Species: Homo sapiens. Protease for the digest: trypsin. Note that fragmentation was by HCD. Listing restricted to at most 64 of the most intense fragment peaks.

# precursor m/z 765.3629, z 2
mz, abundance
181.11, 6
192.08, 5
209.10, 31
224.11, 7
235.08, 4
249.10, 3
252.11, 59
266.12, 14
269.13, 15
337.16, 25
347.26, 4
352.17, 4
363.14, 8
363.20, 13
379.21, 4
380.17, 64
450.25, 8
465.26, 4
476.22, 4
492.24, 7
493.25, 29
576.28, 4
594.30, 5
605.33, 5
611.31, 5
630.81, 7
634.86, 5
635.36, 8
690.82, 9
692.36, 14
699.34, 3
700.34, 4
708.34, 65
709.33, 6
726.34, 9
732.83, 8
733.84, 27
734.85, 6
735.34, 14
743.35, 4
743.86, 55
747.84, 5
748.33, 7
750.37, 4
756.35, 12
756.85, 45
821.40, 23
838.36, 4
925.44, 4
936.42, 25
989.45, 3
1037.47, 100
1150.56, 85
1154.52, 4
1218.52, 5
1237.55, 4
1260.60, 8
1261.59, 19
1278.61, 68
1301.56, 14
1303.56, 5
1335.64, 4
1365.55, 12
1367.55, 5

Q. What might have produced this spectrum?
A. [Carbamyl]-AHQITDESLESTR [0.99]

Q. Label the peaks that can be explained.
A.
a2: 224.11
b2: 252.11
int. HQ: 266.12
a3: 352.17
b3-NH3: 363.14
y3: 363.20
int. HQI: 379.21
b3: 380.17
a4: 465.26
b4-NH3: 476.22
y4: 492.24
b4: 493.25
b5-H2O: 576.28
b5: 594.30
y5: 605.33
y11-H2O^2: 630.81
y6: 692.36
y12-H2O^2: 699.34
y12^2: 708.34
b6: 709.33
precursor-H2O^2: 756.35
precursor-NH3^2: 756.85
y7: 821.40
b7: 838.36
y8: 936.42
y9: 1037.47
y10: 1150.56
y11-H2O: 1260.60
y11-NH3: 1261.59
y11: 1278.61